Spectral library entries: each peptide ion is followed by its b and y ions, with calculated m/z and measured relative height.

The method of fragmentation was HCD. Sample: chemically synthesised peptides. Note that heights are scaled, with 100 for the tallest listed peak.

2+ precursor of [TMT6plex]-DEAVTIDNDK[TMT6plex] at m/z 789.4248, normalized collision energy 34
345.197 37 b1
376.276 100 y1
474.240 40 b2
491.303 8 y2
517.290 9 y7++
545.277 49 b3
605.346 44 y3
644.345 39 b4
720.373 20 y4
745.393 23 b5
833.457 10 y5
858.477 7 b6
934.504 21 y6
973.504 21 b7
1033.573 7 y7
1087.547 3 b8
1104.610 7 y8
1202.574 15 b9
1233.652 5 y9

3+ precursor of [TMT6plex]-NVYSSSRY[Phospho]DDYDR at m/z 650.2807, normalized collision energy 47
175.119 100 y1
290.146 8 y2
344.213 61 b1
443.282 49 b2
453.209 39 y3
512.275 1 b7++
568.236 13 y4
606.345 14 b3
683.263 5 y5
691.303 2 b9++
693.377 7 b4
748.816 3 b10++
780.409 2 b5
867.441 1 b6
926.293 2 y6

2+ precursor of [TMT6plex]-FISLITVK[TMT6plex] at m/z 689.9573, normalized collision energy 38
376.276 60 y1
377.239 83 b1
445.300 3 y6++
475.344 23 y2
490.323 41 b2
576.392 59 y3
577.355 37 b3
689.476 100 y4
802.560 14 y5
803.523 32 b5
889.592 35 y6
904.570 15 b6
1002.676 18 y7

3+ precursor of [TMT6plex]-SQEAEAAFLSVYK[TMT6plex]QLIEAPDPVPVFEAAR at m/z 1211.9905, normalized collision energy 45
175.119 21 y1
246.156 3 y2
317.193 28 y3
445.261 18 b2
446.236 5 y4
574.303 32 b3
593.304 4 y5
645.341 20 b4
692.373 1 y6
774.383 41 b5
789.425 16 y7
845.420 34 b6
916.457 34 b7
942.019 4 b13++
985.547 100 y9
1006.049 4 b14++
1062.591 2 b15++
1063.526 16 b8
1176.610 7 b9
1197.626 3 y11
1263.642 5 b10
1268.663 3 y12
1397.706 1 y13
1510.790 1 y14

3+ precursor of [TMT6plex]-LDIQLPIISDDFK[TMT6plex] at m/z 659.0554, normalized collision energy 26
376.276 36 y1
458.281 6 b2
477.261 10 y6++
523.344 21 y2
571.365 7 b3
582.329 32 y8++
638.371 26 y3
699.424 44 b4
753.398 32 y4
812.508 100 b5
840.430 73 y5
953.514 30 y6
1022.645 39 b7
1135.729 8 b8
1163.651 16 y8